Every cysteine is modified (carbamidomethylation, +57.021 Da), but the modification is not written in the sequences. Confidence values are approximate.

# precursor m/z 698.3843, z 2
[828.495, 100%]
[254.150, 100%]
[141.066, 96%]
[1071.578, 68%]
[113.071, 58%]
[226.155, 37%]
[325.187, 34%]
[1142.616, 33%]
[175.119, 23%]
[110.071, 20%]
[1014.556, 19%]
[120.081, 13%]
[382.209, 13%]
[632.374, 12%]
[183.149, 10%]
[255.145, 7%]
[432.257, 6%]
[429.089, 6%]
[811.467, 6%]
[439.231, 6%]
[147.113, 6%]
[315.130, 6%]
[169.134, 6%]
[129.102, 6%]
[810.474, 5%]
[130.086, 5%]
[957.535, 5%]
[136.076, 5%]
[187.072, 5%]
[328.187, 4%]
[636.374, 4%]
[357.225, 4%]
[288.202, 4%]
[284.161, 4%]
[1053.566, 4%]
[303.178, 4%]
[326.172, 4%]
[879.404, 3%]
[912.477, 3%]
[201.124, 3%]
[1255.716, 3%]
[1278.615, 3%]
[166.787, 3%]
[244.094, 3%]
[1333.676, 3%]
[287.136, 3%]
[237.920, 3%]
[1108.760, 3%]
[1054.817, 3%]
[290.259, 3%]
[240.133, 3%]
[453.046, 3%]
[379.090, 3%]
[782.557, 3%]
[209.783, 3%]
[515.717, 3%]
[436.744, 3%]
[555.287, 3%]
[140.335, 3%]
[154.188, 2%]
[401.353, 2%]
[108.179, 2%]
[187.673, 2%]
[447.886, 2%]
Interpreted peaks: 175.12 -> y1, 288.20 -> y2, 432.26 -> y4, 632.37 -> y6, 828.50 -> y8, 957.54 -> y9, 1014.56 -> y10, 1071.58 -> y11, 1142.62 -> y12, 141.07 -> b1, 254.15 -> b2, 325.19 -> b3, 382.21 -> b4, 439.23 -> b5, 357.23 -> y3-H2O, 811.47 -> y8-NH3, 1053.57 -> y11-H2O, 113.07 -> a1, 226.16 -> a2, 187.07 -> int. GE, 201.12 -> int. SL, 244.09 -> int. GGE, 284.16 -> int. PVS, 315.13 -> int. AGGE, 326.17 -> int. EPV
Shortlist:
#1 (carb)-PLAGGEPVSLGSLR (confidence 99%)
Mods: carbamylation on the N-terminus; Matched intensity: 79%; From protein: Glutathione peroxidase 1 (GPX1, P07203); Protein positions: 23-36; Taxon: Homo sapiens; Precursor neutral mass: 1394.754 Da

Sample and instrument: Derived from Homo sapiens. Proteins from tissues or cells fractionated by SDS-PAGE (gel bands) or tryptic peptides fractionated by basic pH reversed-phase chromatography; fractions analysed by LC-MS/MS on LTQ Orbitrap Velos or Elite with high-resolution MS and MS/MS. Conditions of this sample: clinical group: histologically normal; time: adult; material: CD4+ T cells; extract: basic reversed-phase peptide fractionation; method: basic reversed-phase fractionation, LTQ Orbitrap Velos; fraction: 22. The enzyme used for digestion was trypsin. The technique used to fragment the peptides was HCD.